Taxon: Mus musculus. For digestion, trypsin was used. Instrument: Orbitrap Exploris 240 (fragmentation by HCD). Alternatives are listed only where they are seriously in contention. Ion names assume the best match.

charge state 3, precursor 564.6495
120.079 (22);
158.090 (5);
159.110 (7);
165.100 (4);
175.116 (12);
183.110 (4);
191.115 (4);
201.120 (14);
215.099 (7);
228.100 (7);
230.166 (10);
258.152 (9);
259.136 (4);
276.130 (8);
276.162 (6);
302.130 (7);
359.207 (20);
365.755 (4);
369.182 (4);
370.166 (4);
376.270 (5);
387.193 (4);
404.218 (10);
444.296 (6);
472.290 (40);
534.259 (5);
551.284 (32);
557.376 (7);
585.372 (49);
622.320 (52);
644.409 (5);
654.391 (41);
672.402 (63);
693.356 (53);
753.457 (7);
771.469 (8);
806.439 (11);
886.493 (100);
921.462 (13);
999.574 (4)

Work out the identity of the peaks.
y1 +R 175.116 | y2 +T 276.162 | y3 +Q 404.218 | y4 +F 551.284 | y5 +A 622.320 | y6 +A 693.356 | y7 +L 806.439 | y8 +D 921.462 | b1 +(+229.16)-E 359.207 | b2 +L 472.290 | b3 +L 585.372 | b4 +S 672.402 | b5 +V 771.469 | b6 +D 886.493 | b7 +L 999.574 | y1-NH3 158.090 | y2-H2O 258.152 | y2-NH3 259.136 | y3-NH3 387.193 | y4-NH3 534.259 | b4-H2O 654.391 | b5-H2O 753.457 | a2 444.296 | a3 557.376 | a4 644.409 | int LS-H2O 183.110 | int LS 201.120 | int VD 215.099 | int FQ 276.130 | int SVD 302.130 | imm F 120.079 | cleaved tag 230.166

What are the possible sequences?
1. (+229.16)-ELLSVDLAAFQTR, probability 0.99

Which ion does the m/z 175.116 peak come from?
For m/z 175.116, the assignment is y1: the last residue (R), charge 1+.

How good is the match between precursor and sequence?
Theory gives m/z 564.6558; the error is then -11.2 ppm.